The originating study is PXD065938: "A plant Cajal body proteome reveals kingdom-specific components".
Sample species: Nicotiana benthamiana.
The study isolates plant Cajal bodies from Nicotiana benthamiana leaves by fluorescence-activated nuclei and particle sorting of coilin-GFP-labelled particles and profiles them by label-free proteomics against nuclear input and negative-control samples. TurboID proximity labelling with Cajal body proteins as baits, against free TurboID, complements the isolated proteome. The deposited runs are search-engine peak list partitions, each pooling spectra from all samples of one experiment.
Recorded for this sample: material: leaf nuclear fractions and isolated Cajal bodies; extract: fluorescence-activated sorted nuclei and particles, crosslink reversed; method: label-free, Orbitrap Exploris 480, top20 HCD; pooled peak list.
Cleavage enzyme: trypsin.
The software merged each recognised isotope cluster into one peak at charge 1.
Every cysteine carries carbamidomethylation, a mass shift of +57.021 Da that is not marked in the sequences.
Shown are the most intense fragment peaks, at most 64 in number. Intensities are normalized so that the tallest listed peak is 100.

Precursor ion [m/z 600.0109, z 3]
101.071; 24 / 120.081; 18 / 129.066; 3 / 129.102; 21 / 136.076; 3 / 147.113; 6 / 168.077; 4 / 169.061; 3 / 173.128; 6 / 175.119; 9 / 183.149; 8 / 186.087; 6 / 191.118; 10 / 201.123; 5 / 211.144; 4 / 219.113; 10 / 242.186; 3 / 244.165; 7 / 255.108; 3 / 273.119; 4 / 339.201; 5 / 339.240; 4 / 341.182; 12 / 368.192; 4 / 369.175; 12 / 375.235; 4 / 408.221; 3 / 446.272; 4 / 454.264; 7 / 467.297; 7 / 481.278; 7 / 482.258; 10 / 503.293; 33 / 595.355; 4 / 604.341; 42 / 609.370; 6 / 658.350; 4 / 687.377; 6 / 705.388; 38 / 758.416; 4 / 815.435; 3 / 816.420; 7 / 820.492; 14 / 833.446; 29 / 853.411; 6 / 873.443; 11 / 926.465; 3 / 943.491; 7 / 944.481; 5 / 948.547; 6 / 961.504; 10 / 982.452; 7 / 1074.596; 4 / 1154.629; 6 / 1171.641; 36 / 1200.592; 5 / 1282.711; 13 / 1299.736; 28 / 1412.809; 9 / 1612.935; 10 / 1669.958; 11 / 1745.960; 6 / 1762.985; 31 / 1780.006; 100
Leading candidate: QGSLIKPIQQTTGASIR
Est. probability: 0.99
Modifications: none
Molecular formula: C77H136N24O25
Bonds covered: 15 of 16
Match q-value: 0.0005
Neutral mass: 1797.011 Da
Stretches of unproven order: S15-I16
Annotated peaks:
175.119,y1
375.235,y3
446.272,y4
503.293,y5
604.341,y6
705.388,y7
833.446,y8
961.504,y9
1074.596,y10
1171.641,y11
1299.736,y12
1412.809,y13
1612.935,y15
1669.958,y16
186.087,b2
273.119,b3
687.377,y7-18
815.435,y8-18
816.420,y8-17
408.221,y8-18^2
943.491,y9-18
944.481,y9-17
1282.711,y12-17
168.077,b2-18
169.061,b2-17
255.108,b3-18
368.192,b4-18
369.175,b4-17
481.278,b5-18
482.258,b5-17
609.370,b6-18
820.492,b8-17
948.547,b9-17
101.071,a1
129.066,int(GA)
173.128,int(SL-28)
183.149,int(PI-28)
201.123,int(SL)
211.144,int(PI)
242.186,int(IK)
339.201,int(PIQ)
339.240,int(IKP)
467.297,int(KPIQ)